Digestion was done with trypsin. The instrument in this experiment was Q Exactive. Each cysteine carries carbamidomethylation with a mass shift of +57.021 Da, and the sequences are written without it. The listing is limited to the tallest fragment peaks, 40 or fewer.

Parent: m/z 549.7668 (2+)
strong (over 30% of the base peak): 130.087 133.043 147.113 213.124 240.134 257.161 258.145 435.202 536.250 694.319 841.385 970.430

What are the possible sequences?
{"KEFSATCQK": 0.99}

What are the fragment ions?
147.113,y1
435.202,y3
536.250,y4
694.319,y6
841.385,y7
970.430,y8
258.145,b2
130.087,y1-NH3
257.161,y2-H2O
240.134,b2-H2O
133.043,immonium C(cam)

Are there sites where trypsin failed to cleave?
Cleavage was missed after K1, for a total of 1.

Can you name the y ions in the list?
y1, y3, y4, y6, y7 and y8.

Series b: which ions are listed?
b2.